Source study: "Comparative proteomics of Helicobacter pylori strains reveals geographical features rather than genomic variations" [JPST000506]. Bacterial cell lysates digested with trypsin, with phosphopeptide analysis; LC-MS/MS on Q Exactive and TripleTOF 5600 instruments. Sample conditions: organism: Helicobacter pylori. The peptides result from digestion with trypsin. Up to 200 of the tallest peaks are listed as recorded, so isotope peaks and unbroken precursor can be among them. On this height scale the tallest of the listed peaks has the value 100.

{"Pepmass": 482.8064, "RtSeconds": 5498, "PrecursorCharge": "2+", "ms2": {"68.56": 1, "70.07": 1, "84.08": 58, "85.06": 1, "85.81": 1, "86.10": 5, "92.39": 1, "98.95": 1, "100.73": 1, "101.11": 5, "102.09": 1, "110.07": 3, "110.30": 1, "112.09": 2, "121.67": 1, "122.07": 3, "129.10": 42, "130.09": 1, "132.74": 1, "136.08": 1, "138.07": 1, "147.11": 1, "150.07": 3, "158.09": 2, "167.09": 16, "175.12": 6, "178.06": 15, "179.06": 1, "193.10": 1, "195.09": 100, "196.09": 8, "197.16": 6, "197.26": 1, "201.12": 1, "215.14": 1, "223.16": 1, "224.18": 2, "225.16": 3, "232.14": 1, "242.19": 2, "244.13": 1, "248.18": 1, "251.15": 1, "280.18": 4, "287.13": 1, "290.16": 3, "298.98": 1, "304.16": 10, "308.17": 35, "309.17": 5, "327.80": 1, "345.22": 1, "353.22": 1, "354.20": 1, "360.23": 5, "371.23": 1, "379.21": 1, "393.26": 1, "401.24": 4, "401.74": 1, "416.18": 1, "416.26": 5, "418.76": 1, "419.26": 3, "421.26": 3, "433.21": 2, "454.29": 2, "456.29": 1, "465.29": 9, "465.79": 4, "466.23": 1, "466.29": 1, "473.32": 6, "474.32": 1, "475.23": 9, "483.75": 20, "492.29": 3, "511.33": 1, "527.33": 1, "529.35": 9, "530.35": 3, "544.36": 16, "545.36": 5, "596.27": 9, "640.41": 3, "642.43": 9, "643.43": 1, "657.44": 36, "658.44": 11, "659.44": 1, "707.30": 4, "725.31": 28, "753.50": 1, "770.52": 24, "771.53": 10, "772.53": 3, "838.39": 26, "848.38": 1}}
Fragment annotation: 84.08 imm(K-NH3); 86.10 imm(L/I); 101.11 imm(K); 110.07 imm(H); 112.09 imm(R-NH3); 129.10 y(1)-H2O; 130.09 y(1)-NH3; 147.11 y(1); 167.09 a(2); 195.09 b(2); 196.09 b(2) 13C; 223.16 int HI-CO; 251.15 int HI; 280.18 a(3); 290.16 b(3)-H2O; 308.17 b(3); 309.17 b(3) 13C; 360.23 y(3); 393.26 a(4); 401.24 b(8)-NH3++; 401.74 b(8)-NH3++ 13C; 421.26 b(4); 454.29 y(8)++; 456.29 y(4)-NH3; 473.32 y(4); 492.29 b(5); 527.33 y(5)-NH3; 544.36 y(5); 545.36 y(5) 13C; 640.41 y(6)-NH3; 657.44 y(6); 658.44 y(6) 13C; 659.44 y(6) 13C2; 753.50 y(7)-NH3; 770.52 y(7); 771.53 y(7) 13C; 772.53 y(7) 13C2
Rank 1: GHIIAIGRK
Reliability: 99%
Close rivals: -
PTMs: none
Elemental formula: C43H77N15O10
Calculated mass: 963.5978 Da
Mass error: +0.5 ppm
Share of listed intensity explained: 66%
Bonds covered: 7 of 8
Precursor neutral mass: 963.598 Da
Order not shown by the fragments: G7-R8